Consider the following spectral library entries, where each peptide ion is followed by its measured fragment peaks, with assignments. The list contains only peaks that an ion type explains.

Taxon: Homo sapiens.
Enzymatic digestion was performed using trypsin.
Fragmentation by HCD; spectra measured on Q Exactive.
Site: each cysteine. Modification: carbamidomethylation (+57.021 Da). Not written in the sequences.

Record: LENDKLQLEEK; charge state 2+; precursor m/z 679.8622
```
102.055:22 immonium E
129.102:100 y1-H2O
130.086:32 y1-NH3
147.113:57 y1
215.139:100 a2
230.077:9 int. ND
242.150:11 int. LQ
243.134:69 b2
258.145:64 y2-H2O
276.155:67 y2
357.177:11 b3
358.173:5 int. NDK
359.120:5 int. END
387.187:33 y3-H2O
405.197:23 y3
472.202:19 b4
501.778:11 y8 2+
518.281:43 y4
550.285:13 y9-NH3 2+
558.797:64 y9 2+
582.290:11 b5-H2O
600.299:15 b5
614.312:32 y10-H2O 2+
623.318:42 y10 2+
628.329:13 y5-H2O
629.313:25 y5-NH3
646.339:33 y5
670.856:14 parent-H2O 2+
671.349:19 parent-NH3 2+
695.369:21 b6-H2O
713.381:28 b6
741.417:5 y6-H2O
759.422:74 y6
823.431:8 b7-H2O
824.417:12 b7-NH3
841.439:40 b7
887.519:42 y7
954.527:13 b8
1002.546:38 y8
1083.568:18 b9
1098.580:5 y9-H2O
1099.556:23 y9-NH3
1116.588:81 y9
1228.606:7 y10-NH3
1245.633:18 y10
```
Estimated confidence: 0.99

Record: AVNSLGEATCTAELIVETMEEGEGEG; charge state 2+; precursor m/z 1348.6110
```
187.071:100 y2-H2O
244.093:35 y3-H2O
259.092:23 int. EE
261.090:18 int. ME
262.104:25 y3
298.103:37 int. EEG-H2O
316.114:38 int. EEG
354.177:28 b4-H2O
362.137:20 int. ETM
372.188:25 b4
373.135:42 y4-H2O
390.133:27 int. MEE
430.157:23 y5-H2O
448.166:38 y5
457.276:17 a5
467.261:23 b5-H2O
485.272:19 b5
491.179:33 int. ETME
577.210:50 y6
654.309:18 b7-NH3
671.336:28 b7
706.251:31 y7
725.344:22 b8-NH3
742.373:30 b8
825.407:15 b9-H2O
837.289:17 y8
843.420:29 b9
938.339:17 y9
1104.495:15 b11
1157.523:17 b12-H2O
1175.535:20 b12
1286.569:17 b13-H2O
1304.578:46 b13
1399.641:21 b14-H2O
1400.649:22 b14-H2O isotope
1417.658:46 b14
1512.736:16 b15-H2O
1530.747:25 b15
```
Estimated confidence: 0.90

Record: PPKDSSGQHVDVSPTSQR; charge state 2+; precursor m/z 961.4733
```
175.119:22 y1
226.155:11 int. PK
323.207:15 b3
390.209:5 y3
438.234:36 b4
525.265:9 b5
588.309:27 y5
612.297:5 b6
675.341:43 y6
742.856:10 y14 2+
774.409:81 y7
797.376:20 b8
800.371:8 y15 2+
864.417:35 y16 2+
889.435:46 y8
903.938:9 y17-H2O 2+
912.943:100 y17 2+
934.438:18 b9
952.464:73 parent-H2O 2+
988.505:25 y9
1033.505:24 b10
1125.563:36 y10
1148.531:53 b11
1247.598:19 b12
1253.625:6 y11
1310.638:15 y12
1316.620:5 b13-H2O
1334.633:13 b13
1397.673:13 y13
1484.705:37 y14
1599.737:17 y15
1727.825:8 y16
```
Estimated confidence: 0.99

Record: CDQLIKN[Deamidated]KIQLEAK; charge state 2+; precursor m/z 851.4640
```
101.071:17 immonium Q
129.102:31 y1-H2O
130.086:7 y1-NH3
133.043:7 a1
147.113:15 y1
214.155:7 int. QL-CO
218.150:32 y2
242.150:12 int. QL
242.186:5 int. IK
244.093:5 int. DQ
276.065:23 b2
329.182:14 y3-H2O
347.192:15 y3
355.234:6 int. QLI
387.095:8 b3-NH3
404.123:100 b3
460.276:16 y4
489.212:18 a4
500.180:8 b4-NH3
517.207:84 b4
588.333:15 y5
602.295:10 a5
630.290:22 b5
701.418:19 y6
704.929:9 y12-H2O 2+
705.424:13 y12-NH3 2+
713.933:10 y12 2+
714.436:12 y12 2+ isotope
742.892:7 b12 2+
778.408:6 b13 2+
778.908:7 b13 2+ isotope
829.512:37 y7
842.457:18 parent-H2O 2+
842.954:28 parent-NH3 2+
873.411:17 b7
926.523:11 y8-H2O
927.526:11 y8-H2O isotope
944.539:73 y8
1001.506:7 b8
1054.625:8 y9-H2O
1072.634:66 y9
1185.719:29 y10
1242.650:7 b10
1298.805:13 y11
1355.731:5 b11
1484.772:6 b12
1485.778:8 b12 isotope
```
Estimated confidence: 0.99